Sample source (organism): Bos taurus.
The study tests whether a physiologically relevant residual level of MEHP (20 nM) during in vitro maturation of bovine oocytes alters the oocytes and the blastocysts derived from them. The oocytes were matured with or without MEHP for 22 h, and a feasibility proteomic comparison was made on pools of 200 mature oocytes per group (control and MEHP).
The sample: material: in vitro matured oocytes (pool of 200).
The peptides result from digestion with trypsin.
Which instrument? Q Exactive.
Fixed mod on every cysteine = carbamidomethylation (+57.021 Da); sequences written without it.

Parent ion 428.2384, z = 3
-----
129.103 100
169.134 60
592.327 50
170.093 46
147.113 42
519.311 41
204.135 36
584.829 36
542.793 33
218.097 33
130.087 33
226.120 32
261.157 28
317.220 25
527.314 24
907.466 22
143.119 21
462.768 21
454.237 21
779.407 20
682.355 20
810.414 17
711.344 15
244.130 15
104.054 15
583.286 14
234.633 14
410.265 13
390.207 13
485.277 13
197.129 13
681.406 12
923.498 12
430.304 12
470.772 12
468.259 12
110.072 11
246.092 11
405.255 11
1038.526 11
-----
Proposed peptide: NMLDKNHLLGK (high, 99%)
PTMs: none | Monoisotopic mass: 1281.6863 Da | Precursor mass error: +5.5 ppm | Explained intensity: 44% | Cleavages seen: 9 of 10 | Protein match: NLR family pyrin domain containing 14 (NLRP14, A0A3Q1LRH3) | Location: 137-147 | Species: Bos taurus | Measured neutral mass: 1281.693 Da | Residues the ladder does not order: N6-H7
Ions assigned: [(104.054, "immonium M"), (110.072, "immonium H"), (129.103, "y1-H2O"), (130.087, "y1-NH3"), (147.113, "y1"), (204.135, "y2"), (218.097, "a2"), (246.092, "b2"), (317.220, "y3"), (405.255, "y7 2+"), (430.304, "y4"), (462.768, "y8 2+"), (519.311, "y9 2+"), (584.829, "y10 2+"), (681.406, "y6")]